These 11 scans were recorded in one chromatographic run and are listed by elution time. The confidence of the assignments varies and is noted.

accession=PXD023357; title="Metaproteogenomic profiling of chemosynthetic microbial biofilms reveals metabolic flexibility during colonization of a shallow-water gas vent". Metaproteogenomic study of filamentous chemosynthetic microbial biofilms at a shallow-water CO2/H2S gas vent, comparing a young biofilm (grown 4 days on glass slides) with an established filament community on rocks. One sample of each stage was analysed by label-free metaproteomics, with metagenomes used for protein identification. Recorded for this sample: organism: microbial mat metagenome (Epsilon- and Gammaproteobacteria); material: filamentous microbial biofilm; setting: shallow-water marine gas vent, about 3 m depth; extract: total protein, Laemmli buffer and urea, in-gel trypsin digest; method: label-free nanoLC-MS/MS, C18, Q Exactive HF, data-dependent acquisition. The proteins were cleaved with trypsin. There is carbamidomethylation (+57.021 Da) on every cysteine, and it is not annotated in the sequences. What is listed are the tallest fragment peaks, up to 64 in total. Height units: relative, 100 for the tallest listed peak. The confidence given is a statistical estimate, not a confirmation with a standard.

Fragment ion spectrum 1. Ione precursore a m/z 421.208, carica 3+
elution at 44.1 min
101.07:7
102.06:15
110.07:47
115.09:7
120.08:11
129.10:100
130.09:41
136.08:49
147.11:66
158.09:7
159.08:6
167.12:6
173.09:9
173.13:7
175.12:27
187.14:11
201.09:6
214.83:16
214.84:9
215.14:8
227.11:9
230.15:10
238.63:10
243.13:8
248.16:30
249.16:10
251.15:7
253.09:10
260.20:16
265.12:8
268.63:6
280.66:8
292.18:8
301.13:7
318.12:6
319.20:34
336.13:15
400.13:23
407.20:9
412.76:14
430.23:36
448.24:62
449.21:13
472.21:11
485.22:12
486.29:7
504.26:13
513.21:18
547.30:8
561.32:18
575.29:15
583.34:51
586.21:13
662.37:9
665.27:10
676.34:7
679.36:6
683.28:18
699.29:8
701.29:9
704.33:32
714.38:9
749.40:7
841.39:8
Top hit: no reliable match

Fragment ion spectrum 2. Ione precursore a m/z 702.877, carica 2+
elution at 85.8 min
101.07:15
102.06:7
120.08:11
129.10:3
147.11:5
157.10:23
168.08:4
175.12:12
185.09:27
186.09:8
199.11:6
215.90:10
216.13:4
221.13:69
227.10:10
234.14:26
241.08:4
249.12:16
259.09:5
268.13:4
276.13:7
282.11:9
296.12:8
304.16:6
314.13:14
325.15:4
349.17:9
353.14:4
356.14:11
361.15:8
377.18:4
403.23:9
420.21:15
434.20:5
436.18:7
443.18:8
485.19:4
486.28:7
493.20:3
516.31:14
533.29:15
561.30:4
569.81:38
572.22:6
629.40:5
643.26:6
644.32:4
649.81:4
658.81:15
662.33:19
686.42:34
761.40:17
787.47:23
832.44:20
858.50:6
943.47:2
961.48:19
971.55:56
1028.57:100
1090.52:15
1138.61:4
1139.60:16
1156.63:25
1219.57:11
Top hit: TFQGP[Oxidation]ATGIIVER - 0.90
Modifications: oxidation on P5
Matched intensity: 62%
What each peak is: 101.07 [immonium Q]; 102.06 [immonium E]; 120.08 [immonium F]; 157.10 [int(P[Oxidation]A-CO)]; 175.12 [y1]; 185.09 [int(P[Oxidation]A)]; 186.09 [int(QG)]; 221.13 [a2]; 249.12 [b2]; 276.13 [int(FQ)]; 304.16 [y2]; 377.18 [b3]; 403.23 [y3]; 434.20 [b4]; 486.28 [y9++]; 516.31 [y4]; 569.81 [y11-H2O++]; 629.40 [y5]; 686.42 [y6]; 787.47 [y7]; 858.50 [y8]; 971.55 [y9]; 1028.57 [y10]; 1138.61 [y11-H2O]; 1139.60 [y11-NH3]; 1156.63 [y11]

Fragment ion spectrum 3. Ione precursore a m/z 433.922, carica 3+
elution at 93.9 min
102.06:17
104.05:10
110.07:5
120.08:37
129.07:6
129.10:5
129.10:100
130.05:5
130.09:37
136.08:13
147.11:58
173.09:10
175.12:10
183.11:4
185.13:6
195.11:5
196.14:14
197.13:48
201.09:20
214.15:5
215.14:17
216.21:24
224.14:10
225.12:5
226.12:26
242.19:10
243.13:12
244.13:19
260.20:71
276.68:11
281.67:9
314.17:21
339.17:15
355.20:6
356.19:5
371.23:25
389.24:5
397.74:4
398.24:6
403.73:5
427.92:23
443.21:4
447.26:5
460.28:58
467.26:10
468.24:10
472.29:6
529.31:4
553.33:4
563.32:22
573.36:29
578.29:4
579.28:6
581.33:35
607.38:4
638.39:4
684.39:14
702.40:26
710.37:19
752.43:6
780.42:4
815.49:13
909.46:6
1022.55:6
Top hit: no peptide assigned

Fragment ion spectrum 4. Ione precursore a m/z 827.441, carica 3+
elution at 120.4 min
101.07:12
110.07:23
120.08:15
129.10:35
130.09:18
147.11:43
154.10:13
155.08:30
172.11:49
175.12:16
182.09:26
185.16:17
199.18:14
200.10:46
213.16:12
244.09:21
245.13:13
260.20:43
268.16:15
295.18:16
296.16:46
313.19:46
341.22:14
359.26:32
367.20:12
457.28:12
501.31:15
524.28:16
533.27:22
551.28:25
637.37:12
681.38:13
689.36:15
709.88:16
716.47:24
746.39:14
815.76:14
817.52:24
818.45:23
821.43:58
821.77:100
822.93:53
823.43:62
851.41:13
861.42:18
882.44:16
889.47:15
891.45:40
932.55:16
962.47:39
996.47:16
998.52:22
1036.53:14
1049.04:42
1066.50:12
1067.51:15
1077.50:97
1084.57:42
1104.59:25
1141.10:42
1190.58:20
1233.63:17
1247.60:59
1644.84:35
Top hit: not identified

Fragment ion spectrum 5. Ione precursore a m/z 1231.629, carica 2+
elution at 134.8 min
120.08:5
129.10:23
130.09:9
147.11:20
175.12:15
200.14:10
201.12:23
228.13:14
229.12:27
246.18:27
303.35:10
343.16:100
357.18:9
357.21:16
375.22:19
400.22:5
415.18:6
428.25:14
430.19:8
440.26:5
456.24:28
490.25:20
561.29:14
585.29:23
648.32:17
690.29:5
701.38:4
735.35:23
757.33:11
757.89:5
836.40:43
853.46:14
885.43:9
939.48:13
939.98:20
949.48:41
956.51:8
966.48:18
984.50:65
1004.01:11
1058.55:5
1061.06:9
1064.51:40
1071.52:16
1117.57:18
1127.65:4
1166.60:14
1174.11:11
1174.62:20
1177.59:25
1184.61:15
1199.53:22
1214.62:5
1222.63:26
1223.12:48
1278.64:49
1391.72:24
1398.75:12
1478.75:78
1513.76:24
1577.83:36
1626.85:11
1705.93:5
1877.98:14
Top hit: no reliable match

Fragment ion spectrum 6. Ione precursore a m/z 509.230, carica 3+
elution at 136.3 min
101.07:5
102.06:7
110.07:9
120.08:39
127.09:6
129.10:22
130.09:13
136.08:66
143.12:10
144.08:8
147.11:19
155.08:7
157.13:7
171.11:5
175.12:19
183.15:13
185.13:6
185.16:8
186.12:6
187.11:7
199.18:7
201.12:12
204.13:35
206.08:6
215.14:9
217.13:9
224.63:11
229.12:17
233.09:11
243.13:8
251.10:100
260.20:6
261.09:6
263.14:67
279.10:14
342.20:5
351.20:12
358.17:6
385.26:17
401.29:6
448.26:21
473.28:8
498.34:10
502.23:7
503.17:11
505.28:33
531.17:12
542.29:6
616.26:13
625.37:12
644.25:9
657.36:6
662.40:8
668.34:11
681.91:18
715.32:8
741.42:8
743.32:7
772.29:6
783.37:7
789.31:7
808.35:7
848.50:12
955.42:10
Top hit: DYVELVDYGPFGK + an aluminium ion in place of three protons (+23.958 Da) (site open) - 0.90
What each peak is: 120.08 [immonium F]; 127.09 [int(GP-CO)]; 129.10 [y1-H2O]; 130.09 [y1-NH3]; 136.08 [immonium Y]; 147.11 [y1]; 155.08 [int(GP)]; 186.12 [y2-H2O]; 187.11 [y2-NH3]; 204.13 [y2]; 224.63 [y4++]; 251.10 [a2]; 261.09 [b2-H2O]; 263.14 [int(YV)]; 279.10 [b2]; 351.20 [y3]; 448.26 [y4]; 503.17 [a4]; 505.28 [y5]; 531.17 [b4]; 616.26 [a5]; 644.25 [b5]; 668.34 [y6]; 715.32 [a6]; 743.32 [b6]; 783.37 [y7]

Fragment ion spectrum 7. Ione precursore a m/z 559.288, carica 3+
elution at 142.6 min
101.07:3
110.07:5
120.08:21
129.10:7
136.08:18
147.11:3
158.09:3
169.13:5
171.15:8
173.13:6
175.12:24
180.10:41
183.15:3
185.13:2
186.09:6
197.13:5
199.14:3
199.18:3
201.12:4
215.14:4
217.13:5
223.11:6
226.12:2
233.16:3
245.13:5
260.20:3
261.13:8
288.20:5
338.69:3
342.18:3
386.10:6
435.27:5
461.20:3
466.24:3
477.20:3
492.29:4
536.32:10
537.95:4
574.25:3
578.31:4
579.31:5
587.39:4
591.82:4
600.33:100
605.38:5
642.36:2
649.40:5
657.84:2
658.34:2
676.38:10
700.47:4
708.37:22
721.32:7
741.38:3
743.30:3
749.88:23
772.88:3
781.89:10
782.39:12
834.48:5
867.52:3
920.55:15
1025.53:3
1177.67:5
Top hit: not identified

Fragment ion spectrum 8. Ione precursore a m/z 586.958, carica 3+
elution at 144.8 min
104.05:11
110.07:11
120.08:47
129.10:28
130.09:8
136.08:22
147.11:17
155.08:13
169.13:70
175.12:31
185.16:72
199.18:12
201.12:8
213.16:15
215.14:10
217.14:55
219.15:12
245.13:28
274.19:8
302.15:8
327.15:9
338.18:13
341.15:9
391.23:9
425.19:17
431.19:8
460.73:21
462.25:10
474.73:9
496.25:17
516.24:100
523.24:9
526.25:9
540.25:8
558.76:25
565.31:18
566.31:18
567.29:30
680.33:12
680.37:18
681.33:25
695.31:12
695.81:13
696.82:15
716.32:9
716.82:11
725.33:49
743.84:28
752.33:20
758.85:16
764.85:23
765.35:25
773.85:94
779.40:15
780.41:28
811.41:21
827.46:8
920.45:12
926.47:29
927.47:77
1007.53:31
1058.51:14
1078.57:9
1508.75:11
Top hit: LVPGFEAPVMLAYSAR plus a calcium ion in place of two protons (+37.947 Da), site not determined - 0.90
What each peak is: 104.05 [immonium M]; 120.08 [immonium F]; 136.08 [immonium Y]; 175.12 [y1]; 185.16 [a2]; 213.16 [b2]; 302.15 [int(PGF)]; 496.25 [y4]; 516.24 [y14+++]; 567.29 [y5]; 680.37 [y6]; 696.82 [y12++]; 716.32 [y13-H2O++]; 716.82 [y13-NH3++]; 725.33 [y13++]; 752.33 [b7]; 764.85 [y14-H2O++]; 765.35 [y14-NH3++]; 773.85 [y14++]; 811.41 [y7]; 1007.53 [y9]; 1078.57 [y10]

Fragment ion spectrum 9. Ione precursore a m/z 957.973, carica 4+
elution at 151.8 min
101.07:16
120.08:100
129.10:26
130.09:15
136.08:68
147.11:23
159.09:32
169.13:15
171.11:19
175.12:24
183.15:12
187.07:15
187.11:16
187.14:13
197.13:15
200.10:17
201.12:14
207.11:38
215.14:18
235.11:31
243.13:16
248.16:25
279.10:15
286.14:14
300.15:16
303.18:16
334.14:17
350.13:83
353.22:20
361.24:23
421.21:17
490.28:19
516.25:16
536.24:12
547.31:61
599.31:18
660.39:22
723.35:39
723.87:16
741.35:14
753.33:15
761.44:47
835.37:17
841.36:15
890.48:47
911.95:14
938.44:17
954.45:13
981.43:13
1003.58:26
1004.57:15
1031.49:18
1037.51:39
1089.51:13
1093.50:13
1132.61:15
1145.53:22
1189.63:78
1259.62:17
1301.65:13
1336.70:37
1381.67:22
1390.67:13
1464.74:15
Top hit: AYDVSFSLGDGLRPGSLADANDAAQFGELETLGELTK via the M+1 peak - 0.90
Modifications: none
Matched intensity: 67%
What each peak is: 101.07 [immonium Q]; 120.08 [immonium F]; 129.10 [y1-H2O]; 130.09 [y1-NH3]; 136.08 [immonium Y]; 147.11 [y1]; 171.11 [int(LG)]; 187.07 [int(AD)]; 187.11 [int(VS)]; 187.14 [int(TL-CO)]; 197.13 [int(TL-H2O)]; 200.10 [int(AQ)]; 201.12 [int(SL)]; 207.11 [a2]; 215.14 [int(TL)]; 235.11 [b2]; 243.13 [int(EL)]; 248.16 [y2]; 279.10 [int(YD)]; 286.14 [int(LGD)]; 300.15 [int(LAD)]; 334.14 [int(FGE)]; 350.13 [b3]; 361.24 [y3]; 421.21 [int(VSFS)]; 490.28 [y4]; 536.24 [b5]; 547.31 [y5]; 660.39 [y6]; 723.87 [y13-H2O++]; 761.44 [y7]; 890.48 [y8]; 1132.61 [y10]; 1189.63 [y11]; 1336.70 [y12]; 1381.67 [b13]

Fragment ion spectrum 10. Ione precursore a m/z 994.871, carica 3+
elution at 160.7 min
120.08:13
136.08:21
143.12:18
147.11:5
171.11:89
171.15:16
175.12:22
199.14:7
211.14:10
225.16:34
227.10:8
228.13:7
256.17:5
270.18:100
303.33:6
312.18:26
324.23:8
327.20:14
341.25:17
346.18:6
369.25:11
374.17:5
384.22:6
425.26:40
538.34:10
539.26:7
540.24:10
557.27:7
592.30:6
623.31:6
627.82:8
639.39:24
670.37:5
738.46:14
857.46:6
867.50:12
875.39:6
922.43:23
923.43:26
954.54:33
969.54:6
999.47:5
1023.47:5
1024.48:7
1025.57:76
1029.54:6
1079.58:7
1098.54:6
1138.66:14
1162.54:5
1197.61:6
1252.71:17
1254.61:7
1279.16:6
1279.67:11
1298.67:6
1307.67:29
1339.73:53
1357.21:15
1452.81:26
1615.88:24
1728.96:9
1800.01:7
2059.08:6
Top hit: unknown

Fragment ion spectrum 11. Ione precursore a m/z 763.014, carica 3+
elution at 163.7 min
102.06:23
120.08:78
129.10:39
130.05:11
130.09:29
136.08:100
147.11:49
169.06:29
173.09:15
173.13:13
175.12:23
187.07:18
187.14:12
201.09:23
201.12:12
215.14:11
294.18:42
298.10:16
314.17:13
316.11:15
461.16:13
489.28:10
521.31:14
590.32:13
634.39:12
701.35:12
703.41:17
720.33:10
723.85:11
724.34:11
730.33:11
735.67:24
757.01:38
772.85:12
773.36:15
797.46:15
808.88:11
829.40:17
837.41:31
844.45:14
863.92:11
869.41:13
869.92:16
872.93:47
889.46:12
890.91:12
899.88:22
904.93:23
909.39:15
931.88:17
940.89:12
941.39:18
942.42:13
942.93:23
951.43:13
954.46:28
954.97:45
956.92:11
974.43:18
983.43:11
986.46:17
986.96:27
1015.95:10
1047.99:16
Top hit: EGEYANLSEM[Oxidation]ALQYLGGIFK, carrying a calcium ion in place of two protons (+37.947 Da) at an undetermined site - 0.40
What each peak is: 102.06 [a1]; 120.08 [immonium F]; 129.10 [y1-H2O]; 130.09 [y1-NH3]; 136.08 [immonium Y]; 147.11 [y1]; 169.06 [b2-H2O]; 173.13 [int(LS-CO)]; 187.07 [b2]; 201.12 [int(LS)]; 294.18 [y2]; 298.10 [b3-H2O]; 316.11 [b3]; 461.16 [b4-H2O]; 521.31 [y5]; 634.39 [y6]; 757.01 [precursor-H2O+++]; 797.46 [y7]; 837.41 [y15-CH4SO++]; 869.41 [y15++]; 872.93 [y16-CH4SO++]; 904.93 [y16++]; 954.46 [y17-CH4SO++]; 954.97 [y17-CH4SO++ iso1]; 986.46 [y17++]; 986.96 [y17++ iso1]